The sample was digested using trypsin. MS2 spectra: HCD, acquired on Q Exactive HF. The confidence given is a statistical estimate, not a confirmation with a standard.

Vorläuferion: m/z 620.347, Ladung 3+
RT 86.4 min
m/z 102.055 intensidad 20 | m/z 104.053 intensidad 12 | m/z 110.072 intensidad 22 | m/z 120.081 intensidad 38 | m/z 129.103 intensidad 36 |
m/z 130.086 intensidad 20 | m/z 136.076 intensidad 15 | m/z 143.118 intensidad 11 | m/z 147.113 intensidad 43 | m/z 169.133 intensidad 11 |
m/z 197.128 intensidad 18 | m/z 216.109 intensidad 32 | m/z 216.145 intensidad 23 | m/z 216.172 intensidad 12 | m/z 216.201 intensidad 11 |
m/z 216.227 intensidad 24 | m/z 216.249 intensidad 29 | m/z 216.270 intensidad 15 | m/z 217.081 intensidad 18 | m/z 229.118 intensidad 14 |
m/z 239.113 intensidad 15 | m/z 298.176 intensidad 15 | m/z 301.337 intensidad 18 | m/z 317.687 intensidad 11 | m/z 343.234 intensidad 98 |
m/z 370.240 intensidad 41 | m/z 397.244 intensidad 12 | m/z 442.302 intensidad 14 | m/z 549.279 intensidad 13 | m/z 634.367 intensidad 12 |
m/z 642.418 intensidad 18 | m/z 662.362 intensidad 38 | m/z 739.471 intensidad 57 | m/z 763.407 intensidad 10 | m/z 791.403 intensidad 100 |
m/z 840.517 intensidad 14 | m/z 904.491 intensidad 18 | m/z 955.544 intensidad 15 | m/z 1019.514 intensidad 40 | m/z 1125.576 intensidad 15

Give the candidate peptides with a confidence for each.
FRSTGLELDTPSLVPVK
Confidence in the match: 0.99

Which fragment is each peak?
102.055: imm E
120.081: imm F
129.103: y1-H2O
130.086: y1-NH3
147.113: y1
169.133: VP-CO internal
197.128: VP internal
217.081: DT internal
229.118: LD internal
298.176: PSL internal
343.234: y3
370.240: y7^2
397.244: PSLV internal
442.302: y4
549.279: b5
634.367: a6
642.418: y6
662.362: b6
739.471: y7
763.407: a7
791.403: b7
840.517: y8
904.491: b8
955.544: y9
1019.514: b9

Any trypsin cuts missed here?
The sequence shows 1: after R2.

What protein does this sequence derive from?
Serine/threonine-protein phosphatase 1 regulatory subunit 10 (Ppp1r10, Q80W00), residues 208 to 224.